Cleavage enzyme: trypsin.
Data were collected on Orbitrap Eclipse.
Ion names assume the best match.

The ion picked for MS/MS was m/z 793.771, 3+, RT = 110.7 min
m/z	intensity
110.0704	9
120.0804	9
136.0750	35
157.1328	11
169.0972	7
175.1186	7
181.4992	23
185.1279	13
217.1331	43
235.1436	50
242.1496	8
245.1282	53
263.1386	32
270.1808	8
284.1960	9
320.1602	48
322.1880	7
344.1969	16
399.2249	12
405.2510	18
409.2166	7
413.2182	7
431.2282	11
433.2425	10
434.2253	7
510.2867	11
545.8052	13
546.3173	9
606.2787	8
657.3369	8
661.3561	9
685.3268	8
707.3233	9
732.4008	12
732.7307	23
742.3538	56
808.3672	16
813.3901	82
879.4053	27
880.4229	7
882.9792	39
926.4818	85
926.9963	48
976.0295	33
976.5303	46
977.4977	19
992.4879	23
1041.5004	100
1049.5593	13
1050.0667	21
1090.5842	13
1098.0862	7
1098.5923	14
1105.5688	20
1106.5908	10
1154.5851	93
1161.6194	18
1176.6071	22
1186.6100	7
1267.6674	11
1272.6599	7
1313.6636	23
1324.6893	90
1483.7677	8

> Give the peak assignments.
y19++ (926.4818), y20++ M+1 (976.5303), y18++ (882.9792), y20++ (976.0295), y9 (879.4053), y13 (1313.6636), y10 (992.4879), y12 (1176.6071), y21++ M+1 (1050.0667), y11 (1105.5688), internal PFV (344.1969), y8 (808.3672), y22++ M+1 (1098.5923), b2 (185.1279), y21++ (1049.5593), internal PFVS (431.2282), a2 (157.1328), y7 (707.3233), Imm-F (120.0804), internal LAV (284.1960), Imm-H (110.0704), y15 (1483.7677), y13++ (657.3369), y6 (606.2787), y22++ (1098.0862), y4 (434.2253)

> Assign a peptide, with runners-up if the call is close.
LAPFVSPALAVHALLATTGDESAK
Est. probability: 99%
Probable second peptide in the scan: YVGLLDIAGFESFR, 2+, precursor 793.92. Ions: y1 (175.1186), b2 (263.1386), b3 (320.1602), y2 (322.1880), y3 (409.2166), b4 (433.2425), b6 (661.3561), y5 (685.3268), y6 (742.3538), y7 (813.3901), y9 (1041.5004), y10 (1154.5851), y11 (1267.6674), y12 (1324.6893)